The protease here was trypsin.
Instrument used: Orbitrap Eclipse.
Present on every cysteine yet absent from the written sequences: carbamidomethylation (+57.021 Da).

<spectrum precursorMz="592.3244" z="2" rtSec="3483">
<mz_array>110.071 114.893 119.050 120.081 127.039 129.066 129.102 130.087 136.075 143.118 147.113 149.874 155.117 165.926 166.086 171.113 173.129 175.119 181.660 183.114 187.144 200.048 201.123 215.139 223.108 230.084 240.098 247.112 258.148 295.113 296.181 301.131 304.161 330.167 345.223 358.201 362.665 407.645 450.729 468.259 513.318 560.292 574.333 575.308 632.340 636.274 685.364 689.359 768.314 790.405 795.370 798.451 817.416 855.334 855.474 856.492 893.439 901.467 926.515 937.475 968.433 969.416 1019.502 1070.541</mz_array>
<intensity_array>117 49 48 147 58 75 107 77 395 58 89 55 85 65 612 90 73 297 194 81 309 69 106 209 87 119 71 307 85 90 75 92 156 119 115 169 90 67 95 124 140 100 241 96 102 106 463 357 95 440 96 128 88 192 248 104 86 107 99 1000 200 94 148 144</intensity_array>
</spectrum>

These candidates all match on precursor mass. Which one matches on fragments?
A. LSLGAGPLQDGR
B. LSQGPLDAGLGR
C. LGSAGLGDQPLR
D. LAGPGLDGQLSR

Answer: C
b and y ions matched: 4 for A, 6 for B, 9 for C and 2 for D.

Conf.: 99%
Fragment annotation: 175.12 y1, 513.32 y4, 685.36 y6, 798.45 y7, 855.47 y8, 926.52 y9, 1070.54 y11, 171.11 b2, 258.15 b3, 143.12 a2